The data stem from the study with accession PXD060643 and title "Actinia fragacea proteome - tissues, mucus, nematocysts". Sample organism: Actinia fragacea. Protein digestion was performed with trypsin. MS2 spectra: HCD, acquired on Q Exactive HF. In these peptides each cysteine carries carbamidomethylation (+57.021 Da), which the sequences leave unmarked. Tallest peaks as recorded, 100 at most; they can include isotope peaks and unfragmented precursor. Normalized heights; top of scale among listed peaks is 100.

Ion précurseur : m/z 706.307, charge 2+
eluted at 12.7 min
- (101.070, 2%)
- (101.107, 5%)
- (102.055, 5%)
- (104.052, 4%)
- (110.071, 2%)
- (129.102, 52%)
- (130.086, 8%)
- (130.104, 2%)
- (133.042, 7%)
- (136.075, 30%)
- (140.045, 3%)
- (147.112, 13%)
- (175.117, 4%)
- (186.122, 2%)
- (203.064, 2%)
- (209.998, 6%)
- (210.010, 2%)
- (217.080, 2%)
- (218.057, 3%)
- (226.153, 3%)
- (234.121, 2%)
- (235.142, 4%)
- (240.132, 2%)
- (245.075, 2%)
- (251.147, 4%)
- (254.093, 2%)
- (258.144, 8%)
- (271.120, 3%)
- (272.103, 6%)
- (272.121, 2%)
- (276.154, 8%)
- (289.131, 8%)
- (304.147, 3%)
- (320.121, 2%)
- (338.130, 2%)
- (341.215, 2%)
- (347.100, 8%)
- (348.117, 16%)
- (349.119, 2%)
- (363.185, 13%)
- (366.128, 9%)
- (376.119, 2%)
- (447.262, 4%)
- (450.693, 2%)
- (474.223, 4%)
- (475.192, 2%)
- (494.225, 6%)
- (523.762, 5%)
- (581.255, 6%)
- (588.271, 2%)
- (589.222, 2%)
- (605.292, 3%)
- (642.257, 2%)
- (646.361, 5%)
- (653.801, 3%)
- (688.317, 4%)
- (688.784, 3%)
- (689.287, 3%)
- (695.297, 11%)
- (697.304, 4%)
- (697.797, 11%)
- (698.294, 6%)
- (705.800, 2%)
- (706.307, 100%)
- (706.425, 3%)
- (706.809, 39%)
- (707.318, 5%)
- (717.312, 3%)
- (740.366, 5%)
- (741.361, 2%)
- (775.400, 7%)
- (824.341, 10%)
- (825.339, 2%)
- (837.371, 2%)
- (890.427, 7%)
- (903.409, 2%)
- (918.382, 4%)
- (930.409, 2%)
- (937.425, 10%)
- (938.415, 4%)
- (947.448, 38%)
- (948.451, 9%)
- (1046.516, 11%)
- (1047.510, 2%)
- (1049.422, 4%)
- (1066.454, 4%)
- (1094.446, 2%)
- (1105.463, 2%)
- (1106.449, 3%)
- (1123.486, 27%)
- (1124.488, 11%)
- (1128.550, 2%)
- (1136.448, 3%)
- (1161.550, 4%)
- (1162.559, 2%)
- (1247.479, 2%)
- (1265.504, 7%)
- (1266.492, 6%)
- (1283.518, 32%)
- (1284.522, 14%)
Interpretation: KCGELENSMSEK
Chance of being right: 90%
Lower-ranked matches: nothing close
PTMs: only the fixed ones | Cleavages seen: 11 of 11 | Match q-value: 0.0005 | Source protein: Rootletin-like isoform X1 (LOC116290534, A0A6P8HCS5) | Residues: 212-223 | Order not fixed by the main ion series: none
Fragment matches:
* 101.107 = a1+
* 102.055 = imm E
* 104.052 = imm M
* 129.102 = y1-H2O+
* 130.086 = y1-NH3+
* 130.104 = y1-H2O+ M+1
* 133.042 = imm C(cam)
* 147.112 = y1+
* 217.080 = internal SE
* 218.057 = internal CG
* 258.144 = y2-H2O+
* 271.120 = b2-H2O+
* 272.103 = b2-NH3+
* 276.154 = y2+
* 289.131 = b2+
* 347.100 = internal CGE
* 348.117 = internal MSE
* 349.119 = internal MSE M+1
* 363.185 = y3+
* 450.693 = b8-H2O++
* 475.192 = b4+
* 494.225 = y4+
* 581.255 = y5+
* 588.271 = b5+
* 642.257 = y11++
* 695.297 = y6+
* 697.304 = prec-H2O++
* 697.797 = prec-NH3++
* 698.294 = prec-NH3++ M+1
* 706.307 = prec++
* 706.809 = prec++ M+1
* 717.312 = b6+
* 824.341 = y7+
* 825.339 = y7+ M+1
* 918.382 = b8+
* 937.425 = y8+
* 1049.422 = b9+
* 1066.454 = y9+
* 1105.463 = y10-H2O+
* 1106.449 = y10-NH3+
* 1123.486 = y10+
* 1124.488 = y10+ M+1
* 1136.448 = b10+
* 1247.479 = b11-H2O+
* 1265.504 = b11+
* 1283.518 = y11+
* 1284.522 = y11+ M+1